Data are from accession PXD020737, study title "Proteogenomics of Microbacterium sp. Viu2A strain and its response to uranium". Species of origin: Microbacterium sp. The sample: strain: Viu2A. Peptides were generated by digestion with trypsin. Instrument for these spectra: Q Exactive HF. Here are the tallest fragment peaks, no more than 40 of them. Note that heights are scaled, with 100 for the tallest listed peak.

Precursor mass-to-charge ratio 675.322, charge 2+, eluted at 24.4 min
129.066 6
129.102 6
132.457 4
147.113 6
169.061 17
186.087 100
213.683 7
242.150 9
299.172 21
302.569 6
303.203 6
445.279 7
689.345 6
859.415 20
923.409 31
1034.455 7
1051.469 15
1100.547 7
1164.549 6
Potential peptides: {"GQIQSM[+15.9949]EDAAGVK": "99%"}
Mods: oxidation on M6
Cleavages seen: 7 of 12
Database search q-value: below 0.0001
Neutral mass: 1348.629 Da
Residues the ladder does not order: G1-Q2, S5-M6, E7-D8, G11-V12
Matched peaks: internal-AG at 129.066, y1-H2O at 129.102, y1 at 147.113, b2-NH3 at 169.061, b2 at 186.087, internal-QI at 242.150, b3 at 299.172, y3 at 303.203, y5 at 445.279, y7 at 689.345, y9-CH4SO at 859.415, y9 at 923.409, y10-NH3 at 1034.455, y10 at 1051.469, y11 at 1164.549